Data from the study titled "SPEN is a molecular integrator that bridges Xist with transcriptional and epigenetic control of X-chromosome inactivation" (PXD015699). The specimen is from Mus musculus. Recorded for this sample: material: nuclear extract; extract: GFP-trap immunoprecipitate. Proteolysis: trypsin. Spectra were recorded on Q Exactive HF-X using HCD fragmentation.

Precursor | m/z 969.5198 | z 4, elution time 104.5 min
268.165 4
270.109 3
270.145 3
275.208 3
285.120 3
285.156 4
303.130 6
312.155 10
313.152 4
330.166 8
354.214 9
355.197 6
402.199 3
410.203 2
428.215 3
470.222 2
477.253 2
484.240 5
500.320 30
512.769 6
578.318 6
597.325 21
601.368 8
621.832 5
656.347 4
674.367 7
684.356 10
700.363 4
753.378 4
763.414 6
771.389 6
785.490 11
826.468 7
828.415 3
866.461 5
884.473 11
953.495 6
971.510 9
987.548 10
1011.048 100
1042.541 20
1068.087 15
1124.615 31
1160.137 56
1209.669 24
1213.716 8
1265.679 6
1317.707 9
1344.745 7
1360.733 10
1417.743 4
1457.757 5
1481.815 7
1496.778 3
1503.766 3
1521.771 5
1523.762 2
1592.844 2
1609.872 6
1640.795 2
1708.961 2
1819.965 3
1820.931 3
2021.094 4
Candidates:
1) LTDPGLSSLSALSSQVANLPNTVQHMLLSDALTPQKK (confidence 0.99)
Elemental formula: C168H284N46O56S | Calculated monoisotopic mass: 3874.0510 Da | Share of listed intensity explained: 80% | Bonds covered: 21 of 36 | From protein: Transcription factor 20 (Tcf20, Q9EPQ8) | Protein positions: 476-512 | Taxon: Mus musculus | Measured neutral mass: 3874.050 Da
Peak annotations:
mz,ion
275.208,y2
500.320,y4
601.368,y5
785.490,y7
987.548,y9
1213.716,y11
1481.815,y13
1609.872,y14
2021.094,y18
1011.048,y18^2
674.367,y18^3
1124.615,y20^2
1160.137,y21^2
1209.669,y22^2
1360.733,y25^2
330.166,b3
484.240,b5
597.325,b6
684.356,b7
771.389,b8
884.473,b9
971.510,b10
1042.541,b11
1457.757,b15
1592.844,y14-NH3
312.155,b3-H2O
753.378,b8-H2O
866.461,b9-H2O
953.495,b10-H2O
268.165,PGL internal
270.109,DPG internal
285.120,SSQ-H2O internal
285.156,VAN internal
303.130,SSQ internal
313.152,PNT internal
354.214,PQK internal
355.197,PGLS internal
402.199,SSQV internal